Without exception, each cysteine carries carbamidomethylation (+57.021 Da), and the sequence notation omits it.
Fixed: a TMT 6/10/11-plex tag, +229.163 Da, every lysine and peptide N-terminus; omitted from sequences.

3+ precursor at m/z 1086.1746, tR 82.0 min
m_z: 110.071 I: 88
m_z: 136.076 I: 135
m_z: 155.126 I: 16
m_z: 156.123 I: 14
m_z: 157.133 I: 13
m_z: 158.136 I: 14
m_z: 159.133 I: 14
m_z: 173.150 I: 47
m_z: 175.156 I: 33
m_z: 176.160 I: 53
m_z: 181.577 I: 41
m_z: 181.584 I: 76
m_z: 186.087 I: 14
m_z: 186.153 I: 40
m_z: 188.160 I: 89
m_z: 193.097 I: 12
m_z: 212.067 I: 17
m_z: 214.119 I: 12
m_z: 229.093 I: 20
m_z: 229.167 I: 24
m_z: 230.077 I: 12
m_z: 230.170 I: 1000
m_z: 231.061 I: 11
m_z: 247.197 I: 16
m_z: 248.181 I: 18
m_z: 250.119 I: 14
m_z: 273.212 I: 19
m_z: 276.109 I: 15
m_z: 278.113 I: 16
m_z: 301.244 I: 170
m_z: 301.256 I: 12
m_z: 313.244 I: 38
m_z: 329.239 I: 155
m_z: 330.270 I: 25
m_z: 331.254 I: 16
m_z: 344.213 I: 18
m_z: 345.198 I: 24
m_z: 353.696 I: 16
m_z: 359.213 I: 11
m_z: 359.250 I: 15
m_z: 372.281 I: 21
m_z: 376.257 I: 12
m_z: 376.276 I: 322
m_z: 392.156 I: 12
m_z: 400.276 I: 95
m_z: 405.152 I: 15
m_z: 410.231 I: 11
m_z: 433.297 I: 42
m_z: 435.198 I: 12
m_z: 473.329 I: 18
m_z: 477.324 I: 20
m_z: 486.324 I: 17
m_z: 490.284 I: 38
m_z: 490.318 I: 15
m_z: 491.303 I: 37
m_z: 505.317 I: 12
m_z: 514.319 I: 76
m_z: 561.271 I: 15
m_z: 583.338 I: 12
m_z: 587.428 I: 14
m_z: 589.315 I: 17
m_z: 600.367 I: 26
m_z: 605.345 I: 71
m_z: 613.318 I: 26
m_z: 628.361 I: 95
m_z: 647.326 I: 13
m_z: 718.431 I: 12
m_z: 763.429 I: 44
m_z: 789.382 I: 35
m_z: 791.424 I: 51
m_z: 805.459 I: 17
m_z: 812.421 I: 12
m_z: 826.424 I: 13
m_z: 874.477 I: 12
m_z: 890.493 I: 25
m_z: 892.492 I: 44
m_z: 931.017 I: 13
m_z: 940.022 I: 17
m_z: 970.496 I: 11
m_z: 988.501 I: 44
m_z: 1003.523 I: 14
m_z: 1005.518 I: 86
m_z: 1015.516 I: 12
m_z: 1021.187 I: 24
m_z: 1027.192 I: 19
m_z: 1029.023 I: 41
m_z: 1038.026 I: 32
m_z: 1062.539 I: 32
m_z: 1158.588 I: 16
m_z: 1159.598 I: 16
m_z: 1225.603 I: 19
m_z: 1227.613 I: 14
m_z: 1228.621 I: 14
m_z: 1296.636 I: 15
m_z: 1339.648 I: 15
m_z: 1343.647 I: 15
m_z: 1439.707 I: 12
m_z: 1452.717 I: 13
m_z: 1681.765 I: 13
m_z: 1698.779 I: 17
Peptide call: VANNYVDGYNVGRIS[Phospho]S[Phospho]HESSINDK
Confidence: fairly confident
Chemical formula: C127[13C]8H214N36[15N]2O51P2 | Calculated mass: 3255.5004 Da | Explained intensity: 69% | Backbone bonds with an ion: 18 of 23 | Protein: ABC transporter I family member 1, putative (PF3D7_0319700, O97278) | Residues whose order the peaks leave open: V11-R13, I14-S16, H17-E18
Assignments:
376.276,y1
491.303,y2
605.345,y3
718.431,y4
805.459,y5
892.492,y6
1158.588,y8
329.239,b1
400.276,b2
514.319,b3
628.361,b4
791.424,b5
890.493,b6
1005.518,b7
1062.539,b8
1225.603,b9
1339.648,b10
826.424,b13²⁺
359.250,y1-NH3
874.477,y6-H2O
1003.523,y7-H2O
1227.613,y9-H3PO4
988.501,b7-NH3
301.244,a1
372.281,a2
486.324,a3
600.367,a4
763.429,a5
186.087,int. AN
214.119,int. NV
229.093,int. NN
230.077,int. ND
250.119,int. NY-CO
278.113,int. NY
392.156,int. NNY
110.071,immonium H
136.076,immonium Y
230.170,tag ion
1159.598,y8 iso1
1228.621,y9-H3PO4 iso1

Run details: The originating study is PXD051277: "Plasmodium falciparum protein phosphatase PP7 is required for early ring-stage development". Material from Plasmodium falciparum 3D7 was analysed. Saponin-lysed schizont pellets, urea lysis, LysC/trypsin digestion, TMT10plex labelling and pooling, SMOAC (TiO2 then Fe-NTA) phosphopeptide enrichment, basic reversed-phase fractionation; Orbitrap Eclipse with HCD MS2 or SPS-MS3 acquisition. Digestion of the proteins employed trypsin. The instrument in this experiment was Orbitrap Eclipse; ions were fragmented by HCD.